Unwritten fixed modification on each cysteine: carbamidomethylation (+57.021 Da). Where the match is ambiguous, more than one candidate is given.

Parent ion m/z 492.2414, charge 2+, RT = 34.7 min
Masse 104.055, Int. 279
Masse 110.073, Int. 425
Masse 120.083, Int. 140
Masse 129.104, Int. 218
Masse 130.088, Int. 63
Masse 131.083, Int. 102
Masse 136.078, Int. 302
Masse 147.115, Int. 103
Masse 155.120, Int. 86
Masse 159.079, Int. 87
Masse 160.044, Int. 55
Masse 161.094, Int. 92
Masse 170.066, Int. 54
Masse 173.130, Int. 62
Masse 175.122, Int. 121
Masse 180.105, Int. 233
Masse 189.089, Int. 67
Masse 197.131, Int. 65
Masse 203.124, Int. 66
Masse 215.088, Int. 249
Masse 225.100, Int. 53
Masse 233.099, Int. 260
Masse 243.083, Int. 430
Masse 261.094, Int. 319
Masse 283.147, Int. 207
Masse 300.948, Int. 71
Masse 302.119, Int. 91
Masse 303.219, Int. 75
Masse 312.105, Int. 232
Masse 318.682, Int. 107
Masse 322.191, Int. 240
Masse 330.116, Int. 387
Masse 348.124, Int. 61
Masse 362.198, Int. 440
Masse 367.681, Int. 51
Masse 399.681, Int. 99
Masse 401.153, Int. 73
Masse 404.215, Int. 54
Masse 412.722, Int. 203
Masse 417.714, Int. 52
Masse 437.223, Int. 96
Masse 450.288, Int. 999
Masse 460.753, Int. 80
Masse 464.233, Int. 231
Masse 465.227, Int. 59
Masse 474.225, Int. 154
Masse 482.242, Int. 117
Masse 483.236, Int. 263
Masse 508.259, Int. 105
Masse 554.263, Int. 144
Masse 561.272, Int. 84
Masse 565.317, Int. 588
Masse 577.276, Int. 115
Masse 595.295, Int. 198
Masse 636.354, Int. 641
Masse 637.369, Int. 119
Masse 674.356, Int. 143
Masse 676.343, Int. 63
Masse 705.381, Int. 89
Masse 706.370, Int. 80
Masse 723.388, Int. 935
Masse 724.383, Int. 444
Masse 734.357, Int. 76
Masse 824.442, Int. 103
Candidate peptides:
#1 (+27.99)-MTSADFRK [90%]
Modified residues: formylation on the N-terminus
Chemical formula: C41H66N12O14S
Mass error: +14.3 ppm
Explained intensity: 58%
Bonds covered: 7 of 7
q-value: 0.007
Measured neutral mass: 982.468 Da
Residues the ladder does not order: none
Ions assigned:
Masse 104.055, Int. 279 (imm M)
Masse 110.073, Int. 425 (unknown)
Masse 120.083, Int. 140 (imm F)
Masse 129.104, Int. 218 (y1-H2O)
Masse 130.088, Int. 63 (y1-NH3)
Masse 131.083, Int. 102 (int. SA-CO)
Masse 136.078, Int. 302 (unknown)
Masse 147.115, Int. 103 (y1)
Masse 155.120, Int. 86 (unknown)
Masse 159.079, Int. 87 (int. SA)
Masse 160.044, Int. 55 (b1)
Masse 161.094, Int. 92 (int. TS-CO)
Masse 170.066, Int. 54 (unknown)
Masse 173.130, Int. 62 (unknown)
Masse 175.122, Int. 121 (unknown)
Masse 180.105, Int. 233 (unknown)
Masse 189.089, Int. 67 (int. TS)
Masse 197.131, Int. 65 (unknown)
Masse 203.124, Int. 66 (unknown)
Masse 215.088, Int. 249 (unknown)
Masse 225.100, Int. 53 (unknown)
Masse 233.099, Int. 260 (a2)
Masse 243.083, Int. 430 (b2-H2O)
Masse 261.094, Int. 319 (b2)
Masse 283.147, Int. 207 (unknown)
Masse 300.948, Int. 71 (unknown)
Masse 302.119, Int. 91 (unknown)
Masse 303.219, Int. 75 (y2)
Masse 312.105, Int. 232 (unknown)
Masse 318.682, Int. 107 (y5^2)
Masse 322.191, Int. 240 (unknown)
Masse 330.116, Int. 387 (b3-H2O)
Masse 348.124, Int. 61 (b3)
Masse 362.198, Int. 440 (y6^2)
Masse 367.681, Int. 51 (unknown)
Masse 399.681, Int. 99 (unknown)
Masse 401.153, Int. 73 (b4-H2O)
Masse 404.215, Int. 54 (unknown)
Masse 412.722, Int. 203 (y7^2)
Masse 417.714, Int. 52 (unknown)
Masse 437.223, Int. 96 (unknown)
Masse 450.288, Int. 999 (y3)
Masse 460.753, Int. 80 (unknown)
Masse 464.233, Int. 231 (unknown)
Masse 465.227, Int. 59 (unknown)
Masse 474.225, Int. 154 (unknown)
Masse 482.242, Int. 117 (unknown)
Masse 483.236, Int. 263 (parent-H2O^2)
Masse 508.259, Int. 105 (unknown)
Masse 554.263, Int. 144 (unknown)
Masse 561.272, Int. 84 (unknown)
Masse 565.317, Int. 588 (y4)
Masse 577.276, Int. 115 (unknown)
Masse 595.295, Int. 198 (unknown)
Masse 636.354, Int. 641 (y5)
Masse 637.369, Int. 119 (unknown)
Masse 674.356, Int. 143 (unknown)
Masse 676.343, Int. 63 (unknown)
Masse 705.381, Int. 89 (y6-H2O)
Masse 706.370, Int. 80 (unknown)
Masse 723.388, Int. 935 (y6)
Masse 724.383, Int. 444 (unknown)
Masse 734.357, Int. 76 (unknown)
Masse 824.442, Int. 103 (y7)

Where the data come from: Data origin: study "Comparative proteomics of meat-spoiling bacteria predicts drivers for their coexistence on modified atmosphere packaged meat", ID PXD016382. Experimental condition: material: bacterial cells; medium: meat simulation medium; time: exponential growth phase. Digestion: trypsin. Instrument: Q Exactive HF-X; fragmentation: HCD.